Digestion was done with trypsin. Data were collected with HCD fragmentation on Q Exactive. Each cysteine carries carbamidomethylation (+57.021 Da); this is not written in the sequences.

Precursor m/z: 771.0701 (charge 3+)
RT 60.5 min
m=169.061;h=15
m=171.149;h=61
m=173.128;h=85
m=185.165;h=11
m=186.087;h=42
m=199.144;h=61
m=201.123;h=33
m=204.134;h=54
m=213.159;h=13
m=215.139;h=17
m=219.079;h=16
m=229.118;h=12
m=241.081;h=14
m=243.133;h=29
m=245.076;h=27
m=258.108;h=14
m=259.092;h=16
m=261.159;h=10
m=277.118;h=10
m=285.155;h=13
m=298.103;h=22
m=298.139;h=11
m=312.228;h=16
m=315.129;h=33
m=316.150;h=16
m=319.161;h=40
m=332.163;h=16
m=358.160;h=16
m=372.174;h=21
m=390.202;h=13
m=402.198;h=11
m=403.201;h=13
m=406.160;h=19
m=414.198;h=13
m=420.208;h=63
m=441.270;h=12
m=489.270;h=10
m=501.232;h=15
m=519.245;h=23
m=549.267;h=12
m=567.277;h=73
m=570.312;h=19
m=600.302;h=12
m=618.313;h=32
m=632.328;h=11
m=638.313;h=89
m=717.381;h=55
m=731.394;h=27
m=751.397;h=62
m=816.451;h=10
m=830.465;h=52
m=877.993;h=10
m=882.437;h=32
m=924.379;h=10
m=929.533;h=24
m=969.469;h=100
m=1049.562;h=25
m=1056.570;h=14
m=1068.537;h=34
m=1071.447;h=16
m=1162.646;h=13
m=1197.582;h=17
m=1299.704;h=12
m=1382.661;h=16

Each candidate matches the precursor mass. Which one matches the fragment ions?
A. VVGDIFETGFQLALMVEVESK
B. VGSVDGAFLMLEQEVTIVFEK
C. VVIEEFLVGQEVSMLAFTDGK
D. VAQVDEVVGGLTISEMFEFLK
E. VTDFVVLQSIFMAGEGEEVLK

VVIEEFLVGQEVSMLAFTDGK (C). b and y ions that find a matching peak: 1 for A, 0 for B, 18 for C, 1 for D and 2 for E.

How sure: confident
Fragment annotation: 204.134 (y2 +GK), 319.161 (y3 +D), 420.208 (y4 +T), 567.277 (y5 +F), 638.313 (y6 +A), 751.397 (y7 +L), 882.437 (y8 +M), 969.469 (y9 +S), 1068.537 (y10 +V), 1197.582 (y11 +E), 1382.661 (y13 +GQ), 199.144 (b2 +VV), 312.228 (b3 +I), 441.270 (b4 +E), 570.312 (b5 +E), 717.381 (b6 +F), 830.465 (b7 +L), 929.533 (b8 +V), 402.198 (y4-H2O), 549.267 (y5-H2O), 171.149 (a2), 185.165 (internal VI-CO), 186.087 (internal GQ), 201.123 (internal EV-CO), 213.159 (internal VI), 215.139 (internal IE-CO), 219.079 (internal SM), 229.118 (internal EV), 241.081 (internal EE-H2O), 243.133 (internal IE), 258.108 (internal QE), 259.092 (internal EE), 261.159 (internal FL), 277.118 (internal EF), 285.155 (internal VGQ), 298.139 (internal EVS-H2O), 315.129 (internal GQE), 316.150 (internal EVS), 332.163 (internal SML), 372.174 (internal IEE), 390.202 (internal EFL), 403.201 (internal SMLA), 406.160 (internal EEF), 414.198 (internal VGQE), 489.270 (internal EFLV), 519.245 (internal IEEF)